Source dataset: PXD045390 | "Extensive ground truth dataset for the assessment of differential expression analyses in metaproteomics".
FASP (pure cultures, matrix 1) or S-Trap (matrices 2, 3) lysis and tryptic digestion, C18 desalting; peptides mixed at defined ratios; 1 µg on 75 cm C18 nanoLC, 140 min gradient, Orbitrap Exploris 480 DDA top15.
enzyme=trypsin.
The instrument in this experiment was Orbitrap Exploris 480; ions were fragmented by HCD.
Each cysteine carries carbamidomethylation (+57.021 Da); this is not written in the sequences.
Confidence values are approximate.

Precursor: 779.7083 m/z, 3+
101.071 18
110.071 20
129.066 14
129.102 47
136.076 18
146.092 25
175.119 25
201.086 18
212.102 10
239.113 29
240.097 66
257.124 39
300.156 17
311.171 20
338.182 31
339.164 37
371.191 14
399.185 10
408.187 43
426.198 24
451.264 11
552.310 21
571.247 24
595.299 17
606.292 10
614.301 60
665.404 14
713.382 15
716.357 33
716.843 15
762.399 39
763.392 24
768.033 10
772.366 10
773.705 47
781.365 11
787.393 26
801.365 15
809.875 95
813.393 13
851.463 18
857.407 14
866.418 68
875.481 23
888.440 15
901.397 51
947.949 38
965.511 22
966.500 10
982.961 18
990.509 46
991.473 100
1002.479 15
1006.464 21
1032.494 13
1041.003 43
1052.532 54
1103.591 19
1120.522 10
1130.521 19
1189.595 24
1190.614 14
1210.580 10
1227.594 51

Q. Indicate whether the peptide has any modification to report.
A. The answer is no.

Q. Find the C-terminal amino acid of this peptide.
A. Arginine, i.e. R.

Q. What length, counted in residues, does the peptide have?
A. Residues: 20.

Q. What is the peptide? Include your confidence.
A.
#1 QQVSYLGENEHSNGETLIYR	99%

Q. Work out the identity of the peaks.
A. y1 at 175.119, y2 at 338.182, y3 at 451.264, y5 at 665.404, y7 at 851.463, y8 at 965.511, y9 at 1052.532, y10 at 1189.595, y10++ at 595.299, y12++ at 716.843, y13++ at 781.365, y14++ at 809.875, y15++ at 866.418, y16++ at 947.949, y17++ at 991.473, y18++ at 1041.003, b2 at 257.124, b5 at 606.292, y13-H2O++ at 772.366, y14-NH3++ at 801.365, y15-H2O++ at 857.407, y17-NH3++ at 982.961, y18-NH3++ at 1032.494, b2-H2O at 239.113, b2-NH3 at 240.097, b3-NH3 at 339.164, b4-NH3 at 426.198, b10-H2O at 1130.521, a1 at 101.071, precursor-H2O+++ at 773.705, imm. H at 110.071, imm. Y at 136.076
Likely interfering peptide: AEVALTGAPETAPGANTAAENTGPK/3 at m/z 780.06, with b2 at 201.086, b3 at 300.156, b4 at 371.191, b8 at 713.382, y7 at 716.357, y8 at 787.393, y9 at 888.440, y10 at 1002.479, y13 at 1227.594